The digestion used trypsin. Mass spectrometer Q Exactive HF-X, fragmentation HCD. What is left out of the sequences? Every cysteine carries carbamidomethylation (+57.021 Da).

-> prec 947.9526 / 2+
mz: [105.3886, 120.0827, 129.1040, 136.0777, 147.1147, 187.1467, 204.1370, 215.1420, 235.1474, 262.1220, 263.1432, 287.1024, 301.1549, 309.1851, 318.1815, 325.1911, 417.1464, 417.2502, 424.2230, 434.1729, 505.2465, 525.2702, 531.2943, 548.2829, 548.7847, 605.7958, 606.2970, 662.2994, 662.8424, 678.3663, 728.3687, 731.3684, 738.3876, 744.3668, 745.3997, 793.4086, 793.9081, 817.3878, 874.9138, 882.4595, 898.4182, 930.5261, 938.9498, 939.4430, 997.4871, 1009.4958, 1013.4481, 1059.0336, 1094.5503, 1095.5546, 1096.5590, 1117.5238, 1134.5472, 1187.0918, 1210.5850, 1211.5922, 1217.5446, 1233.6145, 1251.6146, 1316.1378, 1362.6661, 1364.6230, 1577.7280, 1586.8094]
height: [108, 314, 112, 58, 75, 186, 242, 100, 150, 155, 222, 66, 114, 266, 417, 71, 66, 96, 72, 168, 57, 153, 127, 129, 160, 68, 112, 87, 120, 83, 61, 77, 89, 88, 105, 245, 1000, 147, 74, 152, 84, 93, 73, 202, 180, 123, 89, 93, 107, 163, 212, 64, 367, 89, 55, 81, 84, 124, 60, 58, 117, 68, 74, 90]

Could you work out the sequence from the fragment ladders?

The 2+ precursor ion, m/z 947.9526, has neutral mass 1893.891 Da.

y ions read from the C-terminal end; the starting point is water plus a proton (19.018):
y1 147.1147: +128.0969 = K
y2 204.1370: +57.0223 = G
y3 318.1815: +114.0445 = N
y4 417.2502: +99.0687 = V
y5 531.2943: +114.0441 = N
y6 678.3663: +147.0720 = F
y8 882.4595: +204.0932 = perhaps F + G (order unknown)
y9 997.4871: +115.0276 = D
y10 1134.5472: +137.0601 = H
y11 1233.6145: +99.0673 = V
y12 1362.6661: +129.0516 = E
Delta mass, final y ion to intact peptide (MH+): 532.23 = a gap that this step does not resolve

b ladder, starting at 1.007 for a proton, read from the N-terminus:
b2 262.1220: +261.1147 = perhaps F + N (order unknown)
b4 434.1729: +172.0509 = perhaps D + G (order unknown)
b ion 898.4182: +464.2453 = a gap that this step does not resolve
b ion 1013.4481: +115.0299 = D
b ion 1217.5446: +204.0965 = perhaps F + G (order unknown)
b ion 1577.7280: +360.1834 = a gap that this step does not resolve
MH+ less water exceeds the last b ion by 299.16, corresponding to perhaps L/I + W (order unknown)

Given the precursor mass, the b ion at 434.1729 and the y ion at 1362.6661 break bonds that are 99.07 apart: V

Combined: [261.1147][172.0509]VEVHD[204.0965]FNVNGK. These steps give only the mass of each gap.

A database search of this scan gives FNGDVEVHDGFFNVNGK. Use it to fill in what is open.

261.1147 Da is FN, whose residues add up to 261.111.
172.0509 Da is GD, whose residues add up to 172.048.
204.0965 Da is GF, whose residues add up to 204.090.
Total: 1893.865 Da calculated, 1893.891 Da from the precursor.

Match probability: 99%
Identified fragments: {"147.1147": "y1", "204.1370": "y2", "318.1815": "y3", "417.2502": "y4", "531.2943": "y5", "678.3663": "y6", "882.4595": "y8", "997.4871": "y9", "1134.5472": "y10", "1233.6145": "y11", "1362.6661": "y12", "731.3684": "y13²⁺", "817.3878": "y15²⁺", "262.1220": "b2", "434.1729": "b4", "898.4182": "b8", "1013.4481": "b9", "1217.5446": "b11", "1577.7280": "b14", "129.1040": "y1-H2O", "301.1549": "y3-NH3", "1117.5238": "y10-NH3", "417.1464": "b4-NH3", "938.9498": "prec-H2O²⁺", "939.4430": "prec-NH3²⁺", "287.1024": "int(NGD)", "120.0827": "imm F"}